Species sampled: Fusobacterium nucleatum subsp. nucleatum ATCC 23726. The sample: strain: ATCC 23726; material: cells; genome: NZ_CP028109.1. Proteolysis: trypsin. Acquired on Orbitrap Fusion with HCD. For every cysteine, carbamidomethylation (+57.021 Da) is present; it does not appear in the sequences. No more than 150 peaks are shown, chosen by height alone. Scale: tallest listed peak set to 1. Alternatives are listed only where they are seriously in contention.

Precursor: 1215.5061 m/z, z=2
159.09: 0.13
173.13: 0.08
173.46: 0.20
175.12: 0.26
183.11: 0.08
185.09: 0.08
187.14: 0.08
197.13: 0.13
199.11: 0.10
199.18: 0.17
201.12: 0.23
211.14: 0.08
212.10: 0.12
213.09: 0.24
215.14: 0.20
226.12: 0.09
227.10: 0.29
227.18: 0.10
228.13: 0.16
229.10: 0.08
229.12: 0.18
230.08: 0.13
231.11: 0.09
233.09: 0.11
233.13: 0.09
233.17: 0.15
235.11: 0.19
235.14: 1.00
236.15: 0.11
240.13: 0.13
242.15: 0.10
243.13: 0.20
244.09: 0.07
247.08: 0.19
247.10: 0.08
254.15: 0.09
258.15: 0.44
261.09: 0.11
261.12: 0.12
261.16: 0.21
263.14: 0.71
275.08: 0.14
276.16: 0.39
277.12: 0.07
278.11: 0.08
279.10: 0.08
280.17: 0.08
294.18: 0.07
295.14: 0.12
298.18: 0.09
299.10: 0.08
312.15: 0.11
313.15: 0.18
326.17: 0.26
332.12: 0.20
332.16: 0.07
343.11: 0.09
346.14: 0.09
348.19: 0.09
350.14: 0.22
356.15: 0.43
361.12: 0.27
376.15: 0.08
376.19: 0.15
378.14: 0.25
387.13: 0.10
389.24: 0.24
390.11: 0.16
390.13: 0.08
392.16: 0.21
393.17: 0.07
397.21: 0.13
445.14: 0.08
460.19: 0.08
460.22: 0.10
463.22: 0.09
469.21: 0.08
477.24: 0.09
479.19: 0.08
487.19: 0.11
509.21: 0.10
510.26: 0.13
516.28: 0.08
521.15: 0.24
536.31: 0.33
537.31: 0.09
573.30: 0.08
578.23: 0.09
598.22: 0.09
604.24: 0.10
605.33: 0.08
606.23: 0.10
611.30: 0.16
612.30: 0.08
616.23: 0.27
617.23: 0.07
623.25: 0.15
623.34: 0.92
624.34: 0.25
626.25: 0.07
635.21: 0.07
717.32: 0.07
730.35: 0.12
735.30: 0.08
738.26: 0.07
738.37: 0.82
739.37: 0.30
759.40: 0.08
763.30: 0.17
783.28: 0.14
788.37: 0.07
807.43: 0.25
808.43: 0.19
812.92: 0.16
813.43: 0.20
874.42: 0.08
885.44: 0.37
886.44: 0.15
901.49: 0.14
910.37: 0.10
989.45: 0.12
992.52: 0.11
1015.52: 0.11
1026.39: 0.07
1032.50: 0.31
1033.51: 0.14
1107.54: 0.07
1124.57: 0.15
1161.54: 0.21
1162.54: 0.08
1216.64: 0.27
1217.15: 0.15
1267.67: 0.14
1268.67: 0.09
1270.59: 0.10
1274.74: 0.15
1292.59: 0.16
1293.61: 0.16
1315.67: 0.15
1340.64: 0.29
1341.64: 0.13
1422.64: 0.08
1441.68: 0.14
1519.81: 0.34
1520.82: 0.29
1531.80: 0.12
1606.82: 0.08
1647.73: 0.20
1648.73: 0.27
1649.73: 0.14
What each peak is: 276.16 = y2; 389.24 = y3; 536.31 = y4; 623.34 = y5; 738.37 = y6; 885.44 = y7; 1032.50 = y8; 1161.54 = y9; 1292.59 = y10; 1647.73 = y13; 263.14 = b2; 509.21 = b4; 623.25 = b5; 783.28 = b6; 258.15 = y2-18; 605.33 = y5-18; 606.23 = b5-17; 235.14 = a2; 332.12 = int(FN[Deamidated]S-18); 346.14 = int(VMD); 348.19 = int(SFI); 350.14 = int(FN[Deamidated]S); 356.15 = int(PEE); 361.12 = int(MDN); 387.13 = int(CPE); 390.11 = int(DNC); 390.13 = int(EEM); 460.19 = int(VMDN); 463.22 = int(N[Deamidated]SFI); 487.19 = int(PEEM); 521.15 = int(MDNC); 616.23 = int(PEEME); 763.30 = int(PEEMEF); 236.15 = a2+i; 537.31 = y4+i; 617.23 = int(PEEME)+i; 624.34 = y5+i; 739.37 = y6+i; 886.44 = y7+i; 1033.51 = y8+i; 1162.54 = y9+i; 1648.73 = y13+i; 1649.73 = y13+2i
Plausible peptides:
* YVMDNCPEEMEFFN[Deamidated]SFIEK, firm
Theoretical neutral mass: 2428.9902 Da; Source protein: Asparagine--tRNA ligase (asnS, Q8RH70); Location: 271-289; Organism: Fusobacterium nucleatum; Precursor neutral mass: 2428.998 Da